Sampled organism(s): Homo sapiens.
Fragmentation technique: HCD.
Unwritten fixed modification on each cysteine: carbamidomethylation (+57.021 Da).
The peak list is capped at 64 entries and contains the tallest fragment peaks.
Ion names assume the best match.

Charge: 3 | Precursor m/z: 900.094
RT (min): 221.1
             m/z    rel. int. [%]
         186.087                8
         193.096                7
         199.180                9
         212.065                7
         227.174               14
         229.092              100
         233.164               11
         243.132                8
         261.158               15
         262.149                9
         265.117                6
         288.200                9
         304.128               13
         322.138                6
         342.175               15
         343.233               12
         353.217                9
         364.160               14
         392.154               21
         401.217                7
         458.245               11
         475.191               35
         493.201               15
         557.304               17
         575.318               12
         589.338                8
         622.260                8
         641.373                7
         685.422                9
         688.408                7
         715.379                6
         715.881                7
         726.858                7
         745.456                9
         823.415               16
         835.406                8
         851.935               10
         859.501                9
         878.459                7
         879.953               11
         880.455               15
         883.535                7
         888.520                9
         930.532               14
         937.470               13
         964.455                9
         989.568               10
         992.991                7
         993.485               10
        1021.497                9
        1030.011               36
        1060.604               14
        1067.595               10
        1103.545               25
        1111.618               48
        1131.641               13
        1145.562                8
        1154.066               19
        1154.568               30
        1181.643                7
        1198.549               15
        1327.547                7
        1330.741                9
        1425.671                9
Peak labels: 262.149 [y2+]; 745.456 [y7+]; 859.501 [y8+]; 930.532 [y9+]; 1067.595 [y10+]; 1181.643 [y11+]; 715.379 [y13++]; 823.415 [y15++]; 879.953 [y16++]; 937.470 [y17++]; 1030.011 [y19++]; 1103.545 [y20++]; 1154.066 [y21++]; 229.092 [b3+]; 392.154 [b4+]; 493.201 [b5+]; 992.991 [y18-NH3++]; 1021.497 [y19-NH3++]; 1145.562 [y21-NH3++]; 475.191 [b5-H2O+]; 622.260 [b6-H2O+]; 364.160 [a4+]; 186.087 [int GQ]; 265.117 [int YT]; 304.128 [int GYT-H2O]; 322.138 [int GYT]; 715.881 [y13++ M+1]; 880.455 [y16++ M+1]; 993.485 [y18-NH3++ M+1]; 1154.568 [y21++ M+1]
ID: (carb)-GAGYTFGQDISETFNHANGLTLVSR
Probability: 0.99
Also possible: none in contention
Mods: carbamylation on the N-terminus | Formula: C117H176N34O40 | Calculated monoisotopic mass: 2697.2783 Da | Share of listed intensity explained: 57% | Bond coverage: 14 of 24 | Observed mass: 2697.260 Da | Residues the ladder does not order: G1-G3, G7-Q8, S11-E12, T13-F14, G19-V23, S24-R25